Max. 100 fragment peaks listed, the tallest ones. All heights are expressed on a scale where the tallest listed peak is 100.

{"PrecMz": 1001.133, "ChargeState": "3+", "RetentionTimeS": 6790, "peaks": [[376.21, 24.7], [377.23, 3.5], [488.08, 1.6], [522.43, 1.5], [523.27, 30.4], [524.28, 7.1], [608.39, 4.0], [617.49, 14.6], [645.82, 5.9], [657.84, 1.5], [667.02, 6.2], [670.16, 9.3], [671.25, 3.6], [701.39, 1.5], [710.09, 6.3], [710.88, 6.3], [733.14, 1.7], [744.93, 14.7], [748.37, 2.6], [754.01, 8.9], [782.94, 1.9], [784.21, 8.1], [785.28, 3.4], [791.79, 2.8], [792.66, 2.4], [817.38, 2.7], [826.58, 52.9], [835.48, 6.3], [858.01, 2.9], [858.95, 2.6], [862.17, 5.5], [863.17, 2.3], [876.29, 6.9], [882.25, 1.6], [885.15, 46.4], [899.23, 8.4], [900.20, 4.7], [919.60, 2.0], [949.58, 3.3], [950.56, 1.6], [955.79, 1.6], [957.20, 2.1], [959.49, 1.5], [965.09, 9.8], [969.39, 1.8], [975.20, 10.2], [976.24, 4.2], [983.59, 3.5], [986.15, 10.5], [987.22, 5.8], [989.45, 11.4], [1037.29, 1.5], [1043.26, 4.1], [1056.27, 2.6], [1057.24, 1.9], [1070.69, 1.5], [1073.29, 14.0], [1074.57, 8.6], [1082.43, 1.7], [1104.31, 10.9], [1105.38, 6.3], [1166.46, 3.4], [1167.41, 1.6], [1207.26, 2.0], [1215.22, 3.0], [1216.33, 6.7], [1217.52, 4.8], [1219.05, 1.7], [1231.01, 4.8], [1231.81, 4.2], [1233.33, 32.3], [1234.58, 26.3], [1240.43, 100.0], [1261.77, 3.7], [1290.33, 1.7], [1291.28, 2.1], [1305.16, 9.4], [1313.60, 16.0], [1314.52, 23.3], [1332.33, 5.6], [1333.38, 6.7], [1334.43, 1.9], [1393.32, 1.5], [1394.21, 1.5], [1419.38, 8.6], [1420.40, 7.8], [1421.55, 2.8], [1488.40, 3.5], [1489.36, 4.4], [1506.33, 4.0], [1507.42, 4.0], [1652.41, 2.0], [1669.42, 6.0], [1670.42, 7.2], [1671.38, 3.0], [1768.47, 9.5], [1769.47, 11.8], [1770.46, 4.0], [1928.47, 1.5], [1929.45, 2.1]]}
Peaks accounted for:
  376.21 y1 +K[+229.1629]
  523.27 y2 +F
  670.16 y3 +F
  784.21 y4 +N
  899.23 y5 +D
  986.15 y6 +S
  1073.29 y7 +S
  1332.33 y9 +VC[+57.0215]
  791.79 y11(2+) +SY
  1768.47 y13 +GE
  733.14 b5
  862.17 b6 +E
  975.20 b7 +L
  1104.31 b8 +E
  1290.33 b10 +EG
  1419.38 b11 +E
  710.09 b11(2+)
  1506.33 b12 +S
  754.01 b12(2+)
  1669.42 b13 +Y
  965.09 b15(2+) +VC[+57.0215]
  1166.46 b19(2+)
  1240.43 b20(2+) +F
  1313.60 b21(2+) +F
  1056.27 y7-NH3
  957.20 b7-H2O
  1488.40 b12-H2O
  617.49 y8(2+) or b9(2+)
  826.58 b13-H2O(2+) or b13-NH3(2+)
  885.15 y13(2+) or b14(2+)
  1233.33 y8 or b9
  377.23 y1 iso1
  524.28 y2 iso1
  671.25 y3 iso1
  785.28 y4 iso1
  863.17 b6 iso1
  900.20 y5 iso1
  976.24 b7 iso1
  987.22 y6 iso1
  1057.24 y7-NH3 iso1
  1105.38 b8 iso1
  1420.40 b11 iso1
  1507.42 b12 iso1
  1670.42 b13 iso1
  1769.47 y13 iso1
Rank 1: [+229.1629]-IGSMDELEEGESYVC[+57.0215]SSDNFFK[+229.1629]
Conf.: 99%
Runners-up: none found
Elemental formula: C124[13C]8H199N27[15N]2O46S2
Calculated monoisotopic mass: 3000.3775 Da
Matched intensity: 69%
Protein match: Neuronal migration protein doublecortin (Dcx, O88809)
Order not fixed by the main ion series: I1-D5, V14-C15

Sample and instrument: Source organism: Mus musculus. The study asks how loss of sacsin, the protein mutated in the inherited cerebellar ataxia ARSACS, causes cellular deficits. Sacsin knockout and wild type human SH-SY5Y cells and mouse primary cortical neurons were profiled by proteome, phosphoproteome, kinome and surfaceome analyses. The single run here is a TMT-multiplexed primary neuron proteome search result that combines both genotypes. The digestion used trypsin. The data were collected using CID fragmentation. Expect fragment mass errors of up to 0.5 m/z.